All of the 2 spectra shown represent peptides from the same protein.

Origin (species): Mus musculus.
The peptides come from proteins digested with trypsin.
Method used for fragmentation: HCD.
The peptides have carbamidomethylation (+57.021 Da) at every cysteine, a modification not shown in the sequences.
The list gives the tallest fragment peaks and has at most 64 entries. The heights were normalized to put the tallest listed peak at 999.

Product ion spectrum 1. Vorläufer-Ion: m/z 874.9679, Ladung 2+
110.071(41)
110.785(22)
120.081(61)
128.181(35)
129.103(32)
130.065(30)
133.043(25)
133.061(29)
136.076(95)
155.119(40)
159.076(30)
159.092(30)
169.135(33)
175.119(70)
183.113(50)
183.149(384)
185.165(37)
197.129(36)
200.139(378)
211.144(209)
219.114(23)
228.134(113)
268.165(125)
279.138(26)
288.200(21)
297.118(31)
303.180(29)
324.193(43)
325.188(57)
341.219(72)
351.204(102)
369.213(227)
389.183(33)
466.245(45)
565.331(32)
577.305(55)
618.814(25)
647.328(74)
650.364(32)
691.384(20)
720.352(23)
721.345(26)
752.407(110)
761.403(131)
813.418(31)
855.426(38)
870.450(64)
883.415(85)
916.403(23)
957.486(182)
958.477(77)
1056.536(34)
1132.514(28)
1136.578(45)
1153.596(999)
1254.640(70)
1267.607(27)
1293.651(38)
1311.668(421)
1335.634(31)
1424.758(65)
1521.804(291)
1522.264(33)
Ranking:
#1 NIPIGTPVSGYALYQR (99%)
Fragment annotation:
| m/z | ion |
|---|---|
| 1153.596 | y10 |
| 1311.668 | y12 |
| 183.149 | internal-IP-CO |
| 200.139 | a2 |
| 1521.804 | y14 |
| 369.213 | internal-PIGT |
| 211.144 | internal-IP |
| 957.486 | y8 |
| 761.403 | y14^2 |
| 268.165 | internal-PIG |
| 228.134 | b2 |
| 752.407 | y14-H2O^2 |
| 136.076 | immonium Y |
| 647.328 | y12-H2O^2 |
| 175.119 | y1 |
| 1254.640 | y11 |
| 1424.758 | y13 |
| 870.450 | y7 |
| 325.188 | b3 |
| 577.305 | y10^2 |
| 466.245 | y3 |
| 1136.578 | y10-NH3 |
| 1293.651 | y12-H2O |
| 197.129 | internal-PV |
| 1056.536 | y9 |
| 169.135 | internal-PV-CO |
| 565.331 | internal-PIGTPV |
| 650.364 | y5 |
| 813.418 | y6 |
| 159.076 | internal-GT |
| 303.180 | y2 |
| 618.814 | y11-H2O^2 |

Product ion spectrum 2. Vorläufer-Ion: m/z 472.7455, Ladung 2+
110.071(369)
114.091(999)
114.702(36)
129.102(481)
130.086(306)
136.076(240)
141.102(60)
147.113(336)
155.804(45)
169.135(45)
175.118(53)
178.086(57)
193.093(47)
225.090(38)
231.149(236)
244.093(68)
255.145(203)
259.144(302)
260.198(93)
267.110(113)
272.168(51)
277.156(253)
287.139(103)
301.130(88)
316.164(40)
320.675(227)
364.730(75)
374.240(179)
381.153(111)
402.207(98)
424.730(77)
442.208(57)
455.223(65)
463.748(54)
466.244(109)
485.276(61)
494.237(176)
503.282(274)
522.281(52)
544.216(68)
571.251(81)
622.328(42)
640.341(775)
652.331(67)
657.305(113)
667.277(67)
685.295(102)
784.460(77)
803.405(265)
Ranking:
#1 (ac)-VYHENIK (85%)
#2 something else (15%)
Fragment annotation:
| m/z | ion |
|---|---|
| 114.091 | a1 |
| 640.341 | y5 |
| 129.102 | y1-H2O |
| 110.071 | immonium H |
| 147.113 | y1 |
| 130.086 | y1-NH3 |
| 503.282 | y4 |
| 803.405 | y6 |
| 277.156 | a2 |
| 136.076 | immonium Y |
| 320.675 | y5^2 |
| 374.240 | y3 |
| 494.237 | internal-HENI |
| 267.110 | internal-HE |
| 381.153 | internal-HEN |
| 287.139 | b2-H2O |
| 685.295 | b5 |
| 402.207 | y6^2 |
| 260.198 | y2 |
| 301.130 | internal-YH |
| 571.251 | b4 |
| 544.216 | internal-YHEN |
| 244.093 | internal-EN |
| 667.277 | b5-H2O |
| 485.276 | y4-H2O |
| 442.208 | b3 |
| 622.328 | y5-H2O |

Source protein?
Nuclear receptor corepressor 1 (Ncor1, Q60974).